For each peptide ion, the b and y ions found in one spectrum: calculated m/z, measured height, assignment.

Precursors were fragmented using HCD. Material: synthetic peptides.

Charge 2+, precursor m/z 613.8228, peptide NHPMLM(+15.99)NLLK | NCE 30
147.113 <10> (y1+)
252.109 <100> (b2+)
260.197 <4> (y2+)
349.162 <1> (b3+)
370.665 <2> (b6++)
427.686 <4> (b7++)
487.324 <1> (y4+)
488.272 <12> (y8++)
556.801 <6> (y9++)
593.286 <1> (b5+)
634.359 <2> (y5+)
740.322 <3> (b6+)
747.443 <3> (y6+)
854.365 <6> (b7+)
878.484 <4> (y7+)
967.449 <5> (b8+)
975.537 <88> (y8+)
1080.533 <2> (b9+)

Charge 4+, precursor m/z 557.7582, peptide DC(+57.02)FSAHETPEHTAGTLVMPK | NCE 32
147.113 <22> (y1+)
244.166 <100> (y2+)
276.065 <34> (b2+)
375.206 <16> (y3+)
474.274 <7> (y4+)
527.789 <8> (y10++)
549.943 <13> (y15+++)
573.622 <4> (y16+++)
587.359 <4> (y5+)
602.633 <15> (y17+++)
640.837 <11> (y12++)
651.656 <28> (y18+++)
656.257 <3> (b11++)
688.406 <3> (y6+)
691.361 <12> (y13++)
705.000 <4> (y19+++)
742.299 <2> (b13++)
745.428 <24> (y7+)
755.882 <4> (y14++)
770.810 <2> (b14++)
816.465 <22> (y8+)
821.334 <6> (b15++)
824.412 <5> (y15++)
877.876 <4> (b16++)
917.512 <19> (y9+)
948.352 <3> (b8+)
1174.447 <2> (b10+)

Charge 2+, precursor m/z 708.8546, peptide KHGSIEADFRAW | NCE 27
205.097 <7> (y1+)
266.161 <15> (b2+)
276.134 <1> (y2+)
323.183 <3> (b3+)
410.215 <2> (b4+)
432.235 <1> (y3+)
523.299 <4> (b5+)
571.291 <3> (b10++)
579.304 <36> (y4+)
606.810 <3> (b11++)
644.807 <100> (y11++)
652.341 <2> (b6+)
694.331 <3> (y5+)
723.378 <1> (b7+)
765.368 <5> (y6+)
838.405 <13> (b8+)
894.410 <8> (y7+)
1007.495 <4> (y8+)
1094.526 <7> (y9+)
1151.548 <36> (y10+)
1288.607 <3> (y11+)

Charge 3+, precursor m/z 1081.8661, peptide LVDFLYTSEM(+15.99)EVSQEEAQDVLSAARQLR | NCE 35
175.119 <40> (y1+)
213.160 <42> (b2+)
288.203 <6> (y2+)
328.187 <100> (b3+)
416.262 <11> (y3+)
475.255 <20> (b4+)
507.314 <28> (y9++)
564.828 <4> (y10++)
588.339 <3> (b5+)
643.400 <5> (y5+)
664.376 <21> (y12++)
714.437 <6> (y6+)
728.897 <20> (y13++)
793.418 <7> (y14++)
801.469 <3> (y7+)
900.964 <29> (y16++)
914.553 <4> (y8+)
950.498 <29> (y17++)
1013.621 <43> (y9+)
1015.019 <15> (y18++)
1088.537 <5> (y19++)
1247.098 <10> (y22++)
1327.744 <8> (y12+)

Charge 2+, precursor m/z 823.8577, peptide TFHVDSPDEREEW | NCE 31
205.097 <3> (y1+)
249.123 <1> (b2+)
386.182 <100> (b3+)
485.251 <15> (b4+)
600.278 <12> (b5+)
619.283 <9> (y4+)
687.310 <6> (b6+)
699.800 <56> (y11++)
721.813 <4> (b12++)
748.326 <46> (y5+)
773.334 <4> (y12++)
863.353 <5> (y6+)
899.389 <2> (b8+)
960.406 <25> (y7+)
1028.432 <2> (b9+)
1047.438 <59> (y8+)
1162.465 <71> (y9+)
1261.533 <45> (y10+)
1398.592 <8> (y11+)

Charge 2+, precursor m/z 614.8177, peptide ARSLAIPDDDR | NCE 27
175.119 <37> (y1+)
228.146 <6> (b2+)
290.146 <100> (y2+)
405.173 <26> (y3+)
499.299 <3> (b5+)
612.383 <14> (b6+)
617.253 <18> (y5+)
730.337 <3> (y6+)
801.374 <7> (y7+)
824.462 <31> (b8+)
914.458 <2> (y8+)
939.489 <81> (b9+)
1001.490 <18> (y9+)
1054.516 <27> (b10+)

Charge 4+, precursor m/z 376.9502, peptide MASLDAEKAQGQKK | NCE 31
147.113 <44> (y1+)
203.085 <9> (b2+)
230.648 <2> (y4++)
263.164 <1> (y7+++)
275.208 <14> (y2+)
290.117 <6> (b3+)
329.858 <4> (y9+++)
330.195 <4> (y6++)
394.243 <19> (y7++)
403.266 <1> (y3+)
458.764 <17> (y8++)
460.288 <14> (y4+)
494.283 <43> (y9++)
551.796 <100> (y10++)
588.346 <8> (y5+)
608.338 <23> (y11++)
651.854 <18> (y12++)
659.383 <33> (y6+)
787.478 <15> (y7+)
916.521 <5> (y8+)
987.558 <3> (y9+)
1102.585 <3> (y10+)

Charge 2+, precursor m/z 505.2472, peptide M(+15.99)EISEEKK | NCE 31
147.113 <100> (y1+)
275.208 <24> (y2+)
277.085 <37> (b2+)
390.169 <27> (b3+)
620.325 <48> (y5+)
733.409 <65> (y6+)

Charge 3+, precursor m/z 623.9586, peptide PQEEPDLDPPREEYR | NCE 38
175.119 <6> (y1+)
226.119 <10> (b2+)
338.182 <15> (y2+)
355.161 <5> (b3+)
376.688 <1> (y5++)
425.214 <4> (y6++)
467.225 <1> (y3+)
473.741 <100> (y7++)
484.204 <3> (b4+)
531.254 <1> (y8++)
587.796 <1> (y9++)
596.267 <2> (y4+)
645.310 <1> (y10++)
693.836 <4> (y11++)
696.284 <1> (b6+)
752.369 <1> (y5+)
758.357 <1> (y12++)
822.879 <1> (y13++)
849.421 <1> (y6+)
886.908 <1> (y14++)
924.395 <1> (b8+)
946.474 <3> (y7+)
1061.501 <1> (y8+)